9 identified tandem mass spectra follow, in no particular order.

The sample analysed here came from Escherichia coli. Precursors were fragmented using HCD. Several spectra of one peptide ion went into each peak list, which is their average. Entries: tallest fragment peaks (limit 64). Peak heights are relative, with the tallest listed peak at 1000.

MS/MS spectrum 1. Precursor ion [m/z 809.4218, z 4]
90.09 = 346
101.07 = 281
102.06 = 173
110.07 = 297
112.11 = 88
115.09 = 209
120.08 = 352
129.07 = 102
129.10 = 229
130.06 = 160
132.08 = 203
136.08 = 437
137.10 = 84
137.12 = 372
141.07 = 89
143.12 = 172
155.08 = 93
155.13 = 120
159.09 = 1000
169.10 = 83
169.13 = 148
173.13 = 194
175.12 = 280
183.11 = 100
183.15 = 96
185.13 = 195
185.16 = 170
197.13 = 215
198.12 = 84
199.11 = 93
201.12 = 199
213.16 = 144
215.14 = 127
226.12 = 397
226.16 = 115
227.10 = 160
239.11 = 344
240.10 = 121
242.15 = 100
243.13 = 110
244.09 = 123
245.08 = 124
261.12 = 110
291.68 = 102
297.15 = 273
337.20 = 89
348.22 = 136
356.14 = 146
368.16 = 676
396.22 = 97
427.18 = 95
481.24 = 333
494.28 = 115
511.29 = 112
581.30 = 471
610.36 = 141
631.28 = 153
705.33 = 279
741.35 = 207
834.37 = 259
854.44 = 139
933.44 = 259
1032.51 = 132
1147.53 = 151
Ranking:
  THEIPYIWPQAVEQQVAGLK[+8.0142]EEVPEEAK[+8.0142] [strong]
Explained peaks:
90.09 = 346 ?
101.07 = 281 Q immonium
102.06 = 173 E immonium
110.07 = 297 H immonium
112.11 = 88 ?
115.09 = 209 ?
120.08 = 352 ?
129.07 = 102 ?
129.10 = 229 ?
130.06 = 160 ?
132.08 = 203 ?
136.08 = 437 Y immonium
137.10 = 84 ?
137.12 = 372 y1-H2O
141.07 = 89 ?
143.12 = 172 ?
155.08 = 93 ?
155.13 = 120 y1
159.09 = 1000 W immonium
169.10 = 83 ?
169.13 = 148 ?
173.13 = 194 ?
175.12 = 280 ?
183.11 = 100 ?
183.15 = 96 ?
185.13 = 195 ?
185.16 = 170 ?
197.13 = 215 ?
198.12 = 84 ?
199.11 = 93 ?
201.12 = 199 ?
213.16 = 144 ?
215.14 = 127 ?
226.12 = 397 ?
226.16 = 115 y2
227.10 = 160 ?
239.11 = 344 b2
240.10 = 121 ?
242.15 = 100 internal AGL
243.13 = 110 ?
244.09 = 123 ?
245.08 = 124 ?
261.12 = 110 ?
291.68 = 102 ?
297.15 = 273 internal PQA
337.20 = 89 y3-H2O
348.22 = 136 ?
356.14 = 146 internal PEE
368.16 = 676 b3
396.22 = 97 internal PQAV
427.18 = 95 internal PEEA
481.24 = 333 b4
494.28 = 115 ?
511.29 = 112 ?
581.30 = 471 y5
610.36 = 141 ?
631.28 = 153 ?
705.33 = 279 ?
741.35 = 207 b6
834.37 = 259 ?
854.44 = 139 b7
933.44 = 259 ?
1032.51 = 132 ?
1147.53 = 151 ?

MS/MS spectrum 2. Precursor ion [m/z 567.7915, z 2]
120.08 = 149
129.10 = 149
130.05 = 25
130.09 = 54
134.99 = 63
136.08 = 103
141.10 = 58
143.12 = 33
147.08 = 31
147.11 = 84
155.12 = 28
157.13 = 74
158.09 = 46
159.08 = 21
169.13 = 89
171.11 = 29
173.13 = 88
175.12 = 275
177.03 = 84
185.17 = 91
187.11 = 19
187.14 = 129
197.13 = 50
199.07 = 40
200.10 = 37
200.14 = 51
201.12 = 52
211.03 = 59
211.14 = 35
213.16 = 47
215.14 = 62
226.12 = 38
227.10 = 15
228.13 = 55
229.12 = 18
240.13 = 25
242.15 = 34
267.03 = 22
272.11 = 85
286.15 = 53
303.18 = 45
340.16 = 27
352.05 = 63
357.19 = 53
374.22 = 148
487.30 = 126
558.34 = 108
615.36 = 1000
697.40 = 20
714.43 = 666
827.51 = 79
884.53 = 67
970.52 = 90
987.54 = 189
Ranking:
  M[+15.9949]CGIVGAIAQR [very strong]
Explained peaks:
120.08 = 149 ?
129.10 = 149 ?
130.05 = 25 ?
130.09 = 54 ?
134.99 = 63 ?
136.08 = 103 ?
141.10 = 58 ?
143.12 = 33 internal GI-CO
147.08 = 31 ?
147.11 = 84 ?
155.12 = 28 ?
157.13 = 74 ?
158.09 = 46 y1-NH3
159.08 = 21 ?
169.13 = 89 ?
171.11 = 29 internal GI
173.13 = 88 ?
175.12 = 275 y1
177.03 = 84 ?
185.17 = 91 internal IV-CO
187.11 = 19 ?
187.14 = 129 ?
197.13 = 50 ?
199.07 = 40 ?
200.10 = 37 internal AQ
200.14 = 51 ?
201.12 = 52 ?
211.03 = 59 ?
211.14 = 35 ?
213.16 = 47 internal IV
215.14 = 62 ?
226.12 = 38 ?
227.10 = 15 ?
228.13 = 55 internal VGA
229.12 = 18 ?
240.13 = 25 ?
242.15 = 34 internal GAI
267.03 = 22 ?
272.11 = 85 ?
286.15 = 53 y2-NH3
303.18 = 45 y2
340.16 = 27 ?
352.05 = 63 ?
357.19 = 53 y3-NH3
374.22 = 148 y3
487.30 = 126 y4
558.34 = 108 y5
615.36 = 1000 y6
697.40 = 20 y7-NH3
714.43 = 666 y7
827.51 = 79 y8
884.53 = 67 y9
970.52 = 90 y10-NH3
987.54 = 189 y10

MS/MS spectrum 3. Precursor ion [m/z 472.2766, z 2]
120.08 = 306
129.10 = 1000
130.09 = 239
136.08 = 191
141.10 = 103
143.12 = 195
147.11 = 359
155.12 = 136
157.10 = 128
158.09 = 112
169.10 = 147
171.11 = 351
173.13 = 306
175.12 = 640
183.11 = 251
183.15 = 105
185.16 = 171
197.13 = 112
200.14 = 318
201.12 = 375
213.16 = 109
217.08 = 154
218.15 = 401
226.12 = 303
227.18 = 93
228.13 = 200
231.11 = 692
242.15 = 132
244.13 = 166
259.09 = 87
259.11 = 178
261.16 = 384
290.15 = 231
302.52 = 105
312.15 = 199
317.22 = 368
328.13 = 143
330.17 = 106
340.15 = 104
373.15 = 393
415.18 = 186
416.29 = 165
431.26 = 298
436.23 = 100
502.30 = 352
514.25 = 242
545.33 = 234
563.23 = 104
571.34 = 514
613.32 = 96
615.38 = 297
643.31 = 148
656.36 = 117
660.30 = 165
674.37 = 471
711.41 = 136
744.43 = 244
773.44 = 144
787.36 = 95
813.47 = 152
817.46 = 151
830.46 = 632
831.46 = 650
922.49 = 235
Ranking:
  LGVEEVVAK [very strong]
Explained peaks:
120.08 = 306 ?
129.10 = 1000 y1-H2O
130.09 = 239 y1-NH3
136.08 = 191 ?
141.10 = 103 ?
143.12 = 195 a2
147.11 = 359 y1
155.12 = 136 ?
157.10 = 128 ?
158.09 = 112 ?
169.10 = 147 ?
171.11 = 351 b2
173.13 = 306 ?
175.12 = 640 ?
183.11 = 251 ?
183.15 = 105 ?
185.16 = 171 ?
197.13 = 112 ?
200.14 = 318 y2-H2O
201.12 = 375 y2-NH3
213.16 = 109 ?
217.08 = 154 ?
218.15 = 401 y2
226.12 = 303 ?
227.18 = 93 ?
228.13 = 200 ?
231.11 = 692 ?
242.15 = 132 ?
244.13 = 166 ?
259.09 = 87 ?
259.11 = 178 ?
261.16 = 384 ?
290.15 = 231 ?
302.52 = 105 ?
312.15 = 199 ?
317.22 = 368 y3
328.13 = 143 ?
330.17 = 106 ?
340.15 = 104 ?
373.15 = 393 ?
415.18 = 186 internal GVEE
416.29 = 165 y4
431.26 = 298 ?
436.23 = 100 ?
502.30 = 352 ?
514.25 = 242 ?
545.33 = 234 y5
563.23 = 104 ?
571.34 = 514 ?
613.32 = 96 ?
615.38 = 297 ?
643.31 = 148 ?
656.36 = 117 y6-H2O
660.30 = 165 ?
674.37 = 471 y6
711.41 = 136 ?
744.43 = 244 ?
773.44 = 144 y7
787.36 = 95 ?
813.47 = 152 ?
817.46 = 151 ?
830.46 = 632 y8
831.46 = 650 y8 M+1
922.49 = 235 ?

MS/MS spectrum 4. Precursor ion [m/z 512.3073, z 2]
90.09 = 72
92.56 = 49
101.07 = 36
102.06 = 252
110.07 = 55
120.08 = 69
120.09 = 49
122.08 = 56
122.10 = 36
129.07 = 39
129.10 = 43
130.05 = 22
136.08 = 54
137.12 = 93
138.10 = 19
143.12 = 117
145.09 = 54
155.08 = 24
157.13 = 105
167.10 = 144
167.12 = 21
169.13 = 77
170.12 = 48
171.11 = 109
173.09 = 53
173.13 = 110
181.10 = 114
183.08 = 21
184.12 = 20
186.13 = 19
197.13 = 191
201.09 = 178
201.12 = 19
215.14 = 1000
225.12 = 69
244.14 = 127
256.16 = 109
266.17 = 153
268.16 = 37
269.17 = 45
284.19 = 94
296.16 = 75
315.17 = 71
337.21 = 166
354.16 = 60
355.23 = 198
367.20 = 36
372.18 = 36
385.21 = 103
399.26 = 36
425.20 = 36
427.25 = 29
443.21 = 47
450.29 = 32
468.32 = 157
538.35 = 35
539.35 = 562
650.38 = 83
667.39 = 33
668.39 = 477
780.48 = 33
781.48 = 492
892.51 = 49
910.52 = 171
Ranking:
  IEIEAIAVR[+10.0083] [strong]
  LEIEAIAVR[+10.0083] [very weak]
The I/L forms fit the peaks equally well.
Explained peaks (best match):
90.09 = 72 ?
92.56 = 49 ?
101.07 = 36 ?
102.06 = 252 E immonium
110.07 = 55 ?
120.08 = 69 ?
120.09 = 49 ?
122.08 = 56 ?
122.10 = 36 ?
129.07 = 39 ?
129.10 = 43 ?
130.05 = 22 ?
136.08 = 54 ?
137.12 = 93 ?
138.10 = 19 ?
143.12 = 117 internal AV-CO
145.09 = 54 ?
155.08 = 24 ?
157.13 = 105 ?
167.10 = 144 ?
167.12 = 21 y1-H2O
169.13 = 77 ?
170.12 = 48 ?
171.11 = 109 internal AV
173.09 = 53 internal EA-CO
173.13 = 110 ?
181.10 = 114 ?
183.08 = 21 internal EA-H2O
184.12 = 20 ?
186.13 = 19 ?
197.13 = 191 ?
201.09 = 178 internal EA
201.12 = 19 ?
215.14 = 1000 a2
225.12 = 69 b2-H2O
244.14 = 127 ?
256.16 = 109 internal AIA
266.17 = 153 ?
268.16 = 37 ?
269.17 = 45 ?
284.19 = 94 y2
296.16 = 75 ?
315.17 = 71 ?
337.21 = 166 ?
354.16 = 60 internal EIE-H2O
355.23 = 198 y3
367.20 = 36 ?
372.18 = 36 internal EIE
385.21 = 103 internal EAIA
399.26 = 36 ?
425.20 = 36 ?
427.25 = 29 internal IEAI
443.21 = 47 internal EIEA
450.29 = 32 ?
468.32 = 157 y4
538.35 = 35 ?
539.35 = 562 y5
650.38 = 83 y6-H2O
667.39 = 33 ?
668.39 = 477 y6
780.48 = 33 ?
781.48 = 492 y7
892.51 = 49 y8-H2O
910.52 = 171 y8

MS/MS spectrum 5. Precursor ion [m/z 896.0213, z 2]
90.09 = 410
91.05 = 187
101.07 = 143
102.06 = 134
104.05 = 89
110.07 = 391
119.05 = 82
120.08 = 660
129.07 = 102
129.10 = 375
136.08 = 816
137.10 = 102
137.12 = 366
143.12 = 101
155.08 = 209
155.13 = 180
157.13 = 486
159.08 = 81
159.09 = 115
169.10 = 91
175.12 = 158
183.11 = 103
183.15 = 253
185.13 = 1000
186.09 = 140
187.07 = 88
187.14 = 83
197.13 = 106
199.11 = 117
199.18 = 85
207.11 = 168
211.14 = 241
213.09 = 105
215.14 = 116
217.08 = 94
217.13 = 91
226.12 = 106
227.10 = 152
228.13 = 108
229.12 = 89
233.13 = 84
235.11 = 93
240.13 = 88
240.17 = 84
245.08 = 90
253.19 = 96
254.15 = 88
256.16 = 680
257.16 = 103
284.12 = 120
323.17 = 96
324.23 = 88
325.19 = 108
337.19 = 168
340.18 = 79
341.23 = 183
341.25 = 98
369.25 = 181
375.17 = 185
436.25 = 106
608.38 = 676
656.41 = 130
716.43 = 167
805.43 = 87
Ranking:
  ALALLSDEGLSLPGISVK[+8.0142] [strong]
Explained peaks:
90.09 = 410 ?
91.05 = 187 ?
101.07 = 143 ?
102.06 = 134 E immonium
104.05 = 89 ?
110.07 = 391 ?
119.05 = 82 ?
120.08 = 660 ?
129.07 = 102 ?
129.10 = 375 ?
136.08 = 816 ?
137.10 = 102 ?
137.12 = 366 y1-H2O
143.12 = 101 ?
155.08 = 209 ?
155.13 = 180 y1
157.13 = 486 a2
159.08 = 81 ?
159.09 = 115 ?
169.10 = 91 ?
175.12 = 158 ?
183.11 = 103 ?
183.15 = 253 ?
185.13 = 1000 b2
186.09 = 140 ?
187.07 = 88 ?
187.14 = 83 ?
197.13 = 106 ?
199.11 = 117 ?
199.18 = 85 ?
207.11 = 168 ?
211.14 = 241 ?
213.09 = 105 ?
215.14 = 116 ?
217.08 = 94 ?
217.13 = 91 ?
226.12 = 106 ?
227.10 = 152 ?
228.13 = 108 ?
229.12 = 89 ?
233.13 = 84 ?
235.11 = 93 ?
240.13 = 88 ?
240.17 = 84 ?
245.08 = 90 ?
253.19 = 96 ?
254.15 = 88 ?
256.16 = 680 b3
257.16 = 103 ?
284.12 = 120 ?
323.17 = 96 ?
324.23 = 88 ?
325.19 = 108 ?
337.19 = 168 ?
340.18 = 79 ?
341.23 = 183 y3
341.25 = 98 a4
369.25 = 181 b4
375.17 = 185 ?
436.25 = 106 ?
608.38 = 676 y6
656.41 = 130 ?
716.43 = 167 ?
805.43 = 87 ?

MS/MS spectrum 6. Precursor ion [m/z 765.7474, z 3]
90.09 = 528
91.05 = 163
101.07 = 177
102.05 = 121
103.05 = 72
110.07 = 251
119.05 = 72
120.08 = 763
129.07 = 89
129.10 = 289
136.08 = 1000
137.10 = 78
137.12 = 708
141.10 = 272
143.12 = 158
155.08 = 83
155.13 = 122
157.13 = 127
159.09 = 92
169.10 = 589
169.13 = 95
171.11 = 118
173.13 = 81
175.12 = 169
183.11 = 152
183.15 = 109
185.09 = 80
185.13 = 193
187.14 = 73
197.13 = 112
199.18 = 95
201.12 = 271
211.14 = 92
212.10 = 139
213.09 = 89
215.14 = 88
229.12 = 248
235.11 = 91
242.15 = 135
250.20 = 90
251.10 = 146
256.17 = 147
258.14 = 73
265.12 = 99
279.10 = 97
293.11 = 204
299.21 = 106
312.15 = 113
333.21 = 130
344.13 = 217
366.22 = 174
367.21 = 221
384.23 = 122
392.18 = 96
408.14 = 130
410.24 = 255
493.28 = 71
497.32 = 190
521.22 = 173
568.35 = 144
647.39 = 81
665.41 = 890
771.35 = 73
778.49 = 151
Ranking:
  LDYELK[+8.0142]PMDFSGIIPALQTK[+8.0142] [very strong]
Explained peaks:
90.09 = 528 ?
91.05 = 163 ?
101.07 = 177 Q immonium
102.05 = 121 E immonium
103.05 = 72 ?
110.07 = 251 ?
119.05 = 72 ?
120.08 = 763 ?
129.07 = 89 ?
129.10 = 289 ?
136.08 = 1000 Y immonium
137.10 = 78 ?
137.12 = 708 y1-H2O
141.10 = 272 ?
143.12 = 158 ?
155.08 = 83 ?
155.13 = 122 y1
157.13 = 127 ?
159.09 = 92 ?
169.10 = 589 ?
169.13 = 95 ?
171.11 = 118 ?
173.13 = 81 ?
175.12 = 169 ?
183.11 = 152 ?
183.15 = 109 ?
185.09 = 80 ?
185.13 = 193 ?
187.14 = 73 ?
197.13 = 112 ?
199.18 = 95 ?
201.12 = 271 a2
211.14 = 92 ?
212.10 = 139 ?
213.09 = 89 ?
215.14 = 88 ?
229.12 = 248 b2
235.11 = 91 ?
242.15 = 135 ?
250.20 = 90 ?
251.10 = 146 ?
256.17 = 147 y2
258.14 = 73 internal SGI
265.12 = 99 ?
279.10 = 97 ?
293.11 = 204 ?
299.21 = 106 ?
312.15 = 113 ?
333.21 = 130 y6 2+
344.13 = 217 internal PMD
366.22 = 174 y3-H2O
367.21 = 221 y3-NH3
384.23 = 122 y3
392.18 = 96 b3
408.14 = 130 internal DYE
410.24 = 255 internal PALQ
493.28 = 71 ?
497.32 = 190 y4
521.22 = 173 b4
568.35 = 144 y5
647.39 = 81 y6-H2O
665.41 = 890 y6
771.35 = 73 ?
778.49 = 151 y7

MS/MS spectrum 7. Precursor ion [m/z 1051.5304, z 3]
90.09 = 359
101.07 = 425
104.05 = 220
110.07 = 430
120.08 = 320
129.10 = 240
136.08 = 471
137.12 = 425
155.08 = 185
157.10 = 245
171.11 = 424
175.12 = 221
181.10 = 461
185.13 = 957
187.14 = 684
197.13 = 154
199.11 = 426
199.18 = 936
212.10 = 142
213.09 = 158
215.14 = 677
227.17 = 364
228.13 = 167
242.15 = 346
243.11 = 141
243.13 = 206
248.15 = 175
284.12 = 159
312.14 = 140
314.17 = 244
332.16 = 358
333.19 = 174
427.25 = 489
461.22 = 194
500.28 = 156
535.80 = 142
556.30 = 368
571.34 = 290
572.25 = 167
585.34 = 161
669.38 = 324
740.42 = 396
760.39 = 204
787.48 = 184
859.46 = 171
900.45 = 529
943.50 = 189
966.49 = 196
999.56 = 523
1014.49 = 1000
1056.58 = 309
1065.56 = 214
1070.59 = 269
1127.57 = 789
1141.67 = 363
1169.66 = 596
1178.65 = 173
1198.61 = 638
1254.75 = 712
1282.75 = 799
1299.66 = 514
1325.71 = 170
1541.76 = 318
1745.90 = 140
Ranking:
  TLLQYSPSSTNSQPWHFIVASTEEGK[+8.0142]AR[+10.0083] [strong]
Explained peaks:
90.09 = 359 ?
101.07 = 425 Q immonium
104.05 = 220 ?
110.07 = 430 H immonium
120.08 = 320 F immonium
129.10 = 240 ?
136.08 = 471 Y immonium
137.12 = 425 ?
155.08 = 185 ?
157.10 = 245 ?
171.11 = 424 ?
175.12 = 221 ?
181.10 = 461 ?
185.13 = 957 y1
187.14 = 684 a2
197.13 = 154 b2-H2O
199.11 = 426 ?
199.18 = 936 ?
212.10 = 142 ?
213.09 = 158 ?
215.14 = 677 b2
227.17 = 364 ?
228.13 = 167 ?
242.15 = 346 ?
243.11 = 141 ?
243.13 = 206 ?
248.15 = 175 ?
284.12 = 159 ?
312.14 = 140 ?
314.17 = 244 ?
332.16 = 358 ?
333.19 = 174 ?
427.25 = 489 ?
461.22 = 194 ?
500.28 = 156 ?
535.80 = 142 ?
556.30 = 368 ?
571.34 = 290 ?
572.25 = 167 ?
585.34 = 161 ?
669.38 = 324 ?
740.42 = 396 ?
760.39 = 204 ?
787.48 = 184 ?
859.46 = 171 ?
900.45 = 529 ?
943.50 = 189 ?
966.49 = 196 y9
999.56 = 523 ?
1014.49 = 1000 ?
1056.58 = 309 ?
1065.56 = 214 y10
1070.59 = 269 ?
1127.57 = 789 ?
1141.67 = 363 ?
1169.66 = 596 ?
1178.65 = 173 y11
1198.61 = 638 ?
1254.75 = 712 ?
1282.75 = 799 ?
1299.66 = 514 ?
1325.71 = 170 y12
1541.76 = 318 ?
1745.90 = 140 y15

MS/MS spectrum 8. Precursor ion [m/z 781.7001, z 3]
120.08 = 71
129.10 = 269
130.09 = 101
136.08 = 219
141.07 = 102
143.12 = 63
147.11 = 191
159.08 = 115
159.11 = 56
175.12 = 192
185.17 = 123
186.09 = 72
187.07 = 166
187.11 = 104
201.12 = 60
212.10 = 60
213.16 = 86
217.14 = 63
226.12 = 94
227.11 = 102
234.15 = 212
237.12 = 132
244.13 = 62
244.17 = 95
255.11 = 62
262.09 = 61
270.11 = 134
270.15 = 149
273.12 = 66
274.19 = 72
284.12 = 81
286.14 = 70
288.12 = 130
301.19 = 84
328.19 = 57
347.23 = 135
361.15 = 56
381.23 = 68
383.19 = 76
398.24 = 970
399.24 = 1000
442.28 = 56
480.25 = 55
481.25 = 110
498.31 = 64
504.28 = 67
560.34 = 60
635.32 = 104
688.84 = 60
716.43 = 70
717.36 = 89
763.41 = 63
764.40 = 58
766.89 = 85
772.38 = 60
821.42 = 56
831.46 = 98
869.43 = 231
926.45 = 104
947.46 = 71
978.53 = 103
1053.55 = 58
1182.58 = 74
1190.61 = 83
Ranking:
  GETYTC[+57.0215]VVGH[+57.0215]EALPHMVTER [strong]
Explained peaks:
120.08 = 71 ?
129.10 = 269 ?
130.09 = 101 ?
136.08 = 219 Y immonium
141.07 = 102 ?
143.12 = 63 ?
147.11 = 191 ?
159.08 = 115 a2
159.11 = 56 ?
175.12 = 192 y1
185.17 = 123 ?
186.09 = 72 ?
187.07 = 166 b2
187.11 = 104 ?
201.12 = 60 ?
212.10 = 60 ?
213.16 = 86 ?
217.14 = 63 ?
226.12 = 94 ?
227.11 = 102 ?
234.15 = 212 ?
237.12 = 132 ?
244.13 = 62 y4-NH3 2+
244.17 = 95 ?
255.11 = 62 ?
262.09 = 61 ?
270.11 = 134 b3-H2O
270.15 = 149 ?
273.12 = 66 ?
274.19 = 72 ?
284.12 = 81 ?
286.14 = 70 ?
288.12 = 130 b3
301.19 = 84 ?
328.19 = 57 ?
347.23 = 135 ?
361.15 = 56 internal TC[+57.0215]V
381.23 = 68 ?
383.19 = 76 ?
398.24 = 970 ?
399.24 = 1000 ?
442.28 = 56 ?
480.25 = 55 ?
481.25 = 110 ?
498.31 = 64 ?
504.28 = 67 y4
560.34 = 60 ?
635.32 = 104 y5
688.84 = 60 y11 2+
716.43 = 70 ?
717.36 = 89 y12 2+
763.41 = 63 ?
764.40 = 58 ?
766.89 = 85 y13 2+
772.38 = 60 y6
821.42 = 56 ?
831.46 = 98 ?
869.43 = 231 y7
926.45 = 104 ?
947.46 = 71 ?
978.53 = 103 ?
1053.55 = 58 y9
1182.58 = 74 y10
1190.61 = 83 ?

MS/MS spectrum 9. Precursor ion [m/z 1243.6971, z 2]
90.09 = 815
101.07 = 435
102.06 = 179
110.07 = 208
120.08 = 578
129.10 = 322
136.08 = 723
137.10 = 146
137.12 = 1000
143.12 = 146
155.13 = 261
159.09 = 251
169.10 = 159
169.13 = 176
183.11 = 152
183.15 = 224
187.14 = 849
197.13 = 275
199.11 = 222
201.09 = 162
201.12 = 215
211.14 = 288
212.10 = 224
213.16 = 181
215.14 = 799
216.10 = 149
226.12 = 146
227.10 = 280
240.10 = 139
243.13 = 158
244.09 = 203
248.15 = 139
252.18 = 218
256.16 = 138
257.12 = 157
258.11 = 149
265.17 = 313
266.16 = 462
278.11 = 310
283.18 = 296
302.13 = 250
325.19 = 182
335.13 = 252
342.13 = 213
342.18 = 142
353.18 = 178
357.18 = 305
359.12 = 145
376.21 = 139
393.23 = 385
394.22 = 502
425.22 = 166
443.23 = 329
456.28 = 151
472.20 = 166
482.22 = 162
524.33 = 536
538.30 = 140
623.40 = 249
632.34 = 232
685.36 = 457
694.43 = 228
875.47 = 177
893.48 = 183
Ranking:
  TLLGADDK[+8.0142]AGIAEIMTALAVLQQK[+8.0142] [strong]
Explained peaks:
90.09 = 815 ?
101.07 = 435 Q immonium
102.06 = 179 E immonium
110.07 = 208 ?
120.08 = 578 ?
129.10 = 322 ?
136.08 = 723 ?
137.10 = 146 ?
137.12 = 1000 y1-H2O
143.12 = 146 ?
155.13 = 261 y1
159.09 = 251 ?
169.10 = 159 ?
169.13 = 176 ?
183.11 = 152 ?
183.15 = 224 ?
187.14 = 849 a2
197.13 = 275 b2-H2O
199.11 = 222 ?
201.09 = 162 ?
201.12 = 215 ?
211.14 = 288 ?
212.10 = 224 ?
213.16 = 181 ?
215.14 = 799 b2
216.10 = 149 ?
226.12 = 146 ?
227.10 = 280 ?
240.10 = 139 ?
243.13 = 158 ?
244.09 = 203 internal GAD
248.15 = 139 ?
252.18 = 218 ?
256.16 = 138 internal ALA
257.12 = 157 ?
258.11 = 149 ?
265.17 = 313 y2-H2O
266.16 = 462 y2-NH3
278.11 = 310 ?
283.18 = 296 y2
302.13 = 250 ?
325.19 = 182 ?
335.13 = 252 ?
342.13 = 213 ?
342.18 = 142 ?
353.18 = 178 ?
357.18 = 305 internal LGAD
359.12 = 145 internal GADD
376.21 = 139 ?
393.23 = 385 y3-H2O
394.22 = 502 y3-NH3
425.22 = 166 ?
443.23 = 329 ?
456.28 = 151 b5
472.20 = 166 ?
482.22 = 162 ?
524.33 = 536 y4
538.30 = 140 ?
623.40 = 249 y5
632.34 = 232 b13 2+
685.36 = 457 ?
694.43 = 228 y6
875.47 = 177 b9-H2O
893.48 = 183 b9